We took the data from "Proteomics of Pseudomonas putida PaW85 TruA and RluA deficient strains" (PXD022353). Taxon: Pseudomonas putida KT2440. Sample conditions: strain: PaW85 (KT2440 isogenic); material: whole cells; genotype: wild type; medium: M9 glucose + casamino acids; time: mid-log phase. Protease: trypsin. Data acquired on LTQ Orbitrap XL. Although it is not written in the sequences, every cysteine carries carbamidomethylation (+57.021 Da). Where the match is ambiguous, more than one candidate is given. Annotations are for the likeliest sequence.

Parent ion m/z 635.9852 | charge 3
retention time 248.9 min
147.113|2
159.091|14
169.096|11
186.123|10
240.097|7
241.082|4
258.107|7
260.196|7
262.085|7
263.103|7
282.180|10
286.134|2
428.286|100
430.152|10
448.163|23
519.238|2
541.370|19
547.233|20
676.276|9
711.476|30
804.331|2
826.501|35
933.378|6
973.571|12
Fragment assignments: 147.113 is y1, 260.196 is y2, 428.286 is y4, 541.370 is y5, 711.476 is y7, 826.501 is y8, 973.571 is y9, 262.085 is b2, 448.163 is b3, 547.233 is b4, 676.276 is b5, 804.331 is b6, 933.378 is b7, 430.152 is b3-H2O, 519.238 is a4, 169.096 is int(PA), 240.097 is int(EQ-H2O), 258.107 is int(EQ), 263.103 is int(FD), 282.180 is int(IPA), 159.091 is W immonium
Sequence: CTWVEQEFDGLIPALK (99%)
Chemical formula: C87H132N20O26S | Error: -0.2 ppm | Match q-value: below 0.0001